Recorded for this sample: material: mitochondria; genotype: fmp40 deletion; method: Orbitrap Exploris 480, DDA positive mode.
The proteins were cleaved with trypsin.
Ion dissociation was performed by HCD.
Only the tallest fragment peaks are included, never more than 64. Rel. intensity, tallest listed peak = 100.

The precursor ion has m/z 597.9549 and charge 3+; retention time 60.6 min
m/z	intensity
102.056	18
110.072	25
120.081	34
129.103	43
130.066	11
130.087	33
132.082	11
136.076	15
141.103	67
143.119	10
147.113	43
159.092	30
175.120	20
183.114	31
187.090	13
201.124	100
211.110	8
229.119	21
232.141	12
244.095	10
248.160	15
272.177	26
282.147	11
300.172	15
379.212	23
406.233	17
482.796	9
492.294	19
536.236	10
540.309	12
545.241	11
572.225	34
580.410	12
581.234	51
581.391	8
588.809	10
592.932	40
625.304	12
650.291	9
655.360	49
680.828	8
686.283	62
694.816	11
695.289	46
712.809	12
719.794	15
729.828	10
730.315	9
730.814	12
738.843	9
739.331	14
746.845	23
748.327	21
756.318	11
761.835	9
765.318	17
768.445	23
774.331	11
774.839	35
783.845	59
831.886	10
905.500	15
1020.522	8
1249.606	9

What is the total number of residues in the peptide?
Its length is 14 residues.

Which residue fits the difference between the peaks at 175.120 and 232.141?
The gap is 57.021, which matches glycine (G), residue mass 57.021.

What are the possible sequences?
LWNENDDHLYIFGR (0.99)

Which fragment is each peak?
{"175.120": "y1+", "232.141": "y2+", "379.212": "y3+", "492.294": "y4+", "655.360": "y5+", "768.445": "y6+", "905.500": "y7+", "1020.522": "y8+", "1249.606": "y10+", "625.304": "y10++", "746.845": "y12++", "300.172": "b2+", "680.828": "y11-H2O++", "272.177": "a2+", "102.056": "Imm-E", "110.072": "Imm-H", "120.081": "Imm-F", "136.076": "Imm-Y", "159.092": "Imm-W"}

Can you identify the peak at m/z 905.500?
m/z 905.500 is identified as y7+, representing the last 7 residues (HLYIFGR), charge 1+.

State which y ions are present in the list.
y1, y2, y3, y4, y5, y6, y7, y8, y10 and y12.

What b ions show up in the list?
b2.